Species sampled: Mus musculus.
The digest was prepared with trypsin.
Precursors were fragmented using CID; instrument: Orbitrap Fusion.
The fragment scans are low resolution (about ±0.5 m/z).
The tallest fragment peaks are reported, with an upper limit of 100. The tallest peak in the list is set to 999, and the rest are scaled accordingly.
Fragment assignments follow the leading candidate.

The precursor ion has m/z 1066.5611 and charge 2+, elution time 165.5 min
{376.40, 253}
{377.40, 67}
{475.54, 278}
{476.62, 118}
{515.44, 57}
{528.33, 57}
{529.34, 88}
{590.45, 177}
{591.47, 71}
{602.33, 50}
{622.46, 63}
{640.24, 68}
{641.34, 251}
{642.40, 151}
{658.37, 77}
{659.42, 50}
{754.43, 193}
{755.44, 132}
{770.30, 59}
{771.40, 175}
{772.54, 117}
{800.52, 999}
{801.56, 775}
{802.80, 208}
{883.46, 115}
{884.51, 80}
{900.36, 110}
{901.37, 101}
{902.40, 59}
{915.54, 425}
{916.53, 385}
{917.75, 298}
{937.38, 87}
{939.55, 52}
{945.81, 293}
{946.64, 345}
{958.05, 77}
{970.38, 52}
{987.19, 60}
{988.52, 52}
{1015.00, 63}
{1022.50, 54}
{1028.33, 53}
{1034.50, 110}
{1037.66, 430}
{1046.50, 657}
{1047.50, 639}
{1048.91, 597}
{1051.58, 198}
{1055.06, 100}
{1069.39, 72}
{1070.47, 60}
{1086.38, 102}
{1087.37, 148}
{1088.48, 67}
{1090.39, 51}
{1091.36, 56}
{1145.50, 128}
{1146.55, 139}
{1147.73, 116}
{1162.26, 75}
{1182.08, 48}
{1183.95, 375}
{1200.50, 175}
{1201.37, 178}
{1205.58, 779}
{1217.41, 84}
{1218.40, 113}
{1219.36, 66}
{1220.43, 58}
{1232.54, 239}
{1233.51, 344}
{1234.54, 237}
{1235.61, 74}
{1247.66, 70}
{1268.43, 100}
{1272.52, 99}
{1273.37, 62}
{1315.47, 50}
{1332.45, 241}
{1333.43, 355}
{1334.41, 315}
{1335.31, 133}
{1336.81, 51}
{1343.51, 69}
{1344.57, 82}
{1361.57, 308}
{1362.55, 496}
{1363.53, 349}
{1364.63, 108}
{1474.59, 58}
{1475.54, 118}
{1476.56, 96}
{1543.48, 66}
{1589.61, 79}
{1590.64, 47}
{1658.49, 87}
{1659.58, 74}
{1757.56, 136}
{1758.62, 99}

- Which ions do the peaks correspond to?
  y1 = 376.40, y1 13C = 377.40, y2 = 475.54, y2 13C = 476.62, y3 = 590.45, y3 13C = 591.47, b6-H2O = 640.24, b6-NH3 = 641.34, b6 = 658.37, b7-NH3 = 754.43, b7 = 771.40, y5 = 800.52, b8-NH3 = 883.46, b8-NH3 13C = 884.51, b8 = 900.36, y6 = 915.54, y15(2+) = 945.81, b9-NH3 = 970.38, y7 = 1046.50, b10-NH3 = 1069.39, b10-NH3 13C = 1070.47, b10 = 1086.38, y8 = 1145.50, b11-NH3 = 1200.50, b11 = 1217.41, y9 = 1232.54, b12-NH3 = 1315.47, b12 = 1332.45, y10-NH3 = 1344.57, y10 = 1361.57, y11 = 1474.59

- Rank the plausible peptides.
  LEGPFNIESVMDPIDVK[+229.1629]
Assignment confidence: 99%

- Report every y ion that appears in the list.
  y1, y2, y3, y5, y6, y7, y8, y9, y10, y11 and y15.